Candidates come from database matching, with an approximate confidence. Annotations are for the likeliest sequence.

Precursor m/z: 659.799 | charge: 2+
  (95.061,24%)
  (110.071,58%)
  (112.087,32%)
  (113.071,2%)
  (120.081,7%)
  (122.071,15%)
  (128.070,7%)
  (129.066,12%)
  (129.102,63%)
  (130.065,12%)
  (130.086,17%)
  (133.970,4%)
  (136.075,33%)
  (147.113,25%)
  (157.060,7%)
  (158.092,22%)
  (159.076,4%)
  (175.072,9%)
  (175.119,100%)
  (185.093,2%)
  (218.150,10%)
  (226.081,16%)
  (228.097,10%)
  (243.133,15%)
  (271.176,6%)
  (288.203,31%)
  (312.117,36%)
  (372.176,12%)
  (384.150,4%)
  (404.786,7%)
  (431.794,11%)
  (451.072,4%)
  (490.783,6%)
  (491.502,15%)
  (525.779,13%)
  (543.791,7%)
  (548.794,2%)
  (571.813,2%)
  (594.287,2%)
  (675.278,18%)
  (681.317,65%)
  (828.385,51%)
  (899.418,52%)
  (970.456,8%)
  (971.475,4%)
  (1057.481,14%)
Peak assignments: 112.09: imm. R-NH3, 120.08: imm. F, 157.06: b2-H2O, 158.09: y1-NH3, 175.07: b2, 175.12: y1, 594.29: y6, 681.32: y7, 828.39: y8, 899.42: y9, 970.46: y10, 1057.48: y11
Candidates:
* SSSSAAFSSSASSR	0.99
PTMs: none
Explained intensity: 42%
From protein: (thale cress) hypothetical protein (At1g10140, A0A178WBF3)
Measured neutral mass: 1317.583 Da
Residues whose order the peaks leave open: S9-S13

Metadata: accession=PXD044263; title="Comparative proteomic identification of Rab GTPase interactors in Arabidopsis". The biological source of the sample is Arabidopsis thaliana. Recorded for this sample: strain: Col-0; material: roots; treatment: naphthyl acetic acid; dose: 5 µM; time: 3 days after treatment (17 days growth); medium: 0.3x Murashige and Skoog, 1% sucrose, liquid; extract: anti-GFP co-immunoprecipitation of crosslinked microsomes. The protein sample was treated with trypsin for digestion. Spectra from Q Exactive.